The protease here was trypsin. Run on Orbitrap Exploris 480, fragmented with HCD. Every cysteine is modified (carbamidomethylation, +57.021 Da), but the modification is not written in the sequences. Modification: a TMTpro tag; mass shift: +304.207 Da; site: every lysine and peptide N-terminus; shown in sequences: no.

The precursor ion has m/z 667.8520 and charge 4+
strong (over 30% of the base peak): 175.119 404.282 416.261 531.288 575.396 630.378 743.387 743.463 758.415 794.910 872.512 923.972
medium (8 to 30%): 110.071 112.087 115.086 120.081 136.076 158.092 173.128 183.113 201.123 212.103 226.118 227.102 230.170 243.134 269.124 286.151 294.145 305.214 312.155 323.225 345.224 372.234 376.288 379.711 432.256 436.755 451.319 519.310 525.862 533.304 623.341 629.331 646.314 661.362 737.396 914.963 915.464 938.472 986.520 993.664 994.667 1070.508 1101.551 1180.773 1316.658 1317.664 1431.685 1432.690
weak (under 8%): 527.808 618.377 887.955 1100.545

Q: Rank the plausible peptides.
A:
1. VPEIEVTVEGPNNNNPQTSAVR 99%

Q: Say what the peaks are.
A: imm R-NH3 = 112.087, y1-NH3 = 158.092, y1 = 175.119, GPN internal = 269.124, whole tag = 305.214, y3 = 345.224, a1 = 376.288, y7(2+) = 379.711, b1 = 404.282, y4 = 432.256, y5 = 533.304, b3 = 630.378, y6 = 661.362, b4 = 743.463, y7 = 758.415, b5 = 872.512, y10 = 1100.545
Another precursor seems to contribute: VDVERDNLLDDLQR, charge 3, m/z 668.69; its peaks: y3 = 416.261, b2 = 519.310, y4 = 531.288, b3 = 618.377, y5 = 646.314, y8 = 986.520, y9 = 1101.551